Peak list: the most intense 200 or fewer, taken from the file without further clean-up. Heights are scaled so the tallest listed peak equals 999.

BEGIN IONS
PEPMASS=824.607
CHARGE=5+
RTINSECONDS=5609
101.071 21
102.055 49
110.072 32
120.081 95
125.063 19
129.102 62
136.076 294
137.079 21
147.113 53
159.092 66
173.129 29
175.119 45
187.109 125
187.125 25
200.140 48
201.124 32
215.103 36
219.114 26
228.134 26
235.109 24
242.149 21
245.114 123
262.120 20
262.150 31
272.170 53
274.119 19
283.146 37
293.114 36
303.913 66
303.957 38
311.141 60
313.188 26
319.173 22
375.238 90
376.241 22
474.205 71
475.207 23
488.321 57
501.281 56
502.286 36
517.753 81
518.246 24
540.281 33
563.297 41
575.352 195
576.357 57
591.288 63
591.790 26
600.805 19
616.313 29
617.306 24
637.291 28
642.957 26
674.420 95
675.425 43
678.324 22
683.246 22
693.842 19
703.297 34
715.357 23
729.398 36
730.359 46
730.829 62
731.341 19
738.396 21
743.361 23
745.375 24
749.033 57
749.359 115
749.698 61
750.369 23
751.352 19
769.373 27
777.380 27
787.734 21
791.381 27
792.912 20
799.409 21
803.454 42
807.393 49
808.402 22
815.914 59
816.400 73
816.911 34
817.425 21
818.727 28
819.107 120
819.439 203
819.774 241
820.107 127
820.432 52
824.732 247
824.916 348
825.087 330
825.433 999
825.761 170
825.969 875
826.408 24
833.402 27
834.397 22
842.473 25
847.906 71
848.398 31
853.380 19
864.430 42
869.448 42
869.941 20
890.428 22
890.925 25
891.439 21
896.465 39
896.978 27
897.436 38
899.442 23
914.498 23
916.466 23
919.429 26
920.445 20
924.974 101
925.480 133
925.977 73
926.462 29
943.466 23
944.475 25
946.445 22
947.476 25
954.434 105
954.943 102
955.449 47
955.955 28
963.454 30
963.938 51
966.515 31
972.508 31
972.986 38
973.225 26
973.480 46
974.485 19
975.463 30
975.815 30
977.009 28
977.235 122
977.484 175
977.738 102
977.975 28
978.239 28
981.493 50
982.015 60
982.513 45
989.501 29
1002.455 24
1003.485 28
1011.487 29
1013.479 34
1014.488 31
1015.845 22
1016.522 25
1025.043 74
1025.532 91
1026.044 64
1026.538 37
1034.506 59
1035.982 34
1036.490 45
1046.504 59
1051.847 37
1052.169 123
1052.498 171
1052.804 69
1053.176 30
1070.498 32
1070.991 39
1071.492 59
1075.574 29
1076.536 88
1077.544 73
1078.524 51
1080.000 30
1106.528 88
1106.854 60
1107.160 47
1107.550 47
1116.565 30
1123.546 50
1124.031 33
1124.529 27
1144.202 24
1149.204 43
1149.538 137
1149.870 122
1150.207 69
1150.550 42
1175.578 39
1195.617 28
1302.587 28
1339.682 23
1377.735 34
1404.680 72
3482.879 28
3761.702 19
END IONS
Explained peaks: y1 +R at 175.119; y2 +S at 262.150; y3 +I at 375.238; y4 +L at 488.321; y5 +S at 575.352; y6 +V at 674.420; y7 +E at 803.454; y8 +Y at 966.515; y15^2 at 896.465; y16^2 +G at 924.974; y18^2 +SI at 1025.043; b2 +DV at 215.103; b10 at 1070.498; b15^2 at 833.402; b16^2 +N at 890.428; b17^2 +Q at 954.434; b18^2 +Y at 1035.982; b25^2 at 1404.680; b28^3 +DTE at 1051.847; b30^3 +YE at 1149.204; y9-NH3 at 1078.524; y16-NH3^2 at 916.466; y17-H2O^2 at 972.508; y17-NH3^2 at 972.986; y18-NH3^2 at 1016.522; a2 at 187.109; imm(Q) at 101.071; imm(E) at 102.055; imm(H) at 110.072; imm(Y) at 136.076; imm(Y) 13C at 137.079; y3 13C at 376.241; y5 13C at 576.357; y6 13C at 675.425; b16^2 13C at 890.925; y16^2 13C at 925.480; y16^2 13C2 at 925.977; b17^2 13C at 954.943; b17^2 13C2 at 955.449; b17^2 13C3 at 955.955; y17-NH3^2 13C at 973.480; b18^2 13C at 1036.490; b30^3 13C at 1149.538; b30^3 13C2 at 1149.870; b30^3 13C3 at 1150.207
Potential peptides:
* DVPGDRTTIDLTHEDNQYSIGNLRPDTEYEVSLISR (prob. 0.90)
Monoisotopic mass: 4117.9829 Da | Source protein: Tenascin (Tnc, Q80YX1) | Protein positions: 841-876 | Neutral mass: 4117.999 Da | Residues whose order the peaks leave open: D1-V2, P3-D10, L11-D15, S19-I20, N22-P25, D26-E28

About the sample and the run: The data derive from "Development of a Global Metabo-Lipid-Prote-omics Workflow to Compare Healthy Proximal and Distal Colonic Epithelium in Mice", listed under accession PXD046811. The sample material stems from Mus musculus. Sample conditions: genotype: wild type; health: healthy. Enzyme used for proteolysis: trypsin. Setup: Q Exactive HF-X, HCD.